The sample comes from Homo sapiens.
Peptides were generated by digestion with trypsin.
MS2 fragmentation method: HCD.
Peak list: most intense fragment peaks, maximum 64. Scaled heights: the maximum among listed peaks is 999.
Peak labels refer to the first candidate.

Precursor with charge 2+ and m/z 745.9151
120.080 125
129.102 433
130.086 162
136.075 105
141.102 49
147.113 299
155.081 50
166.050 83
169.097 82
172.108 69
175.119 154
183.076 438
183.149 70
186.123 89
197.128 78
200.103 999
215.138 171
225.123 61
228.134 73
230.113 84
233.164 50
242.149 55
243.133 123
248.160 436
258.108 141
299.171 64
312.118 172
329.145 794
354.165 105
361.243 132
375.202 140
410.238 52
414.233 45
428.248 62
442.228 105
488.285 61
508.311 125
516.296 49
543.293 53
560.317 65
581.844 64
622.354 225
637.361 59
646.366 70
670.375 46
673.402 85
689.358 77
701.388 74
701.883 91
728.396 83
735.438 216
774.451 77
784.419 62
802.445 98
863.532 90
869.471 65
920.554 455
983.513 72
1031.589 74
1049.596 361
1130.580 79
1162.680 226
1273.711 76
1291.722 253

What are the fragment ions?
- Imm-F, 120.080
- y1-H2O, 129.102
- y1-NH3, 130.086
- y1, 147.113
- a2, 172.108
- b2-NH3, 183.076
- int(GK), 186.123
- int(LT-H2O), 197.128
- b2, 200.103
- int(LT), 215.138
- int(EL-H2O), 225.123
- int(LN), 228.134
- int(QE-CO), 230.113
- int(EL), 243.133
- y2, 248.160
- int(QE), 258.108
- b3-NH3, 312.118
- b3, 329.145
- y3, 361.243
- int(LNF), 375.202
- a4, 414.233
- int(LEGK), 428.248
- b4, 442.228
- int(LNFL), 488.285
- y4, 508.311
- y9-H2O 2+, 516.296
- y10 2+, 581.844
- y5, 622.354
- y11-H2O 2+, 637.361
- y11 2+, 646.366
- y12-H2O 2+, 701.388
- y12-NH3 2+, 701.883
- y6, 735.438
- y7, 863.532
- b8, 869.471
- y8, 920.554
- b9, 983.513
- y9-H2O, 1031.589
- y9, 1049.596
- b10, 1130.580
- y10, 1162.680
- y11-H2O, 1273.711
- y11, 1291.722

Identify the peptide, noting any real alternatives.
AQELEGKLNFLTK [0.99]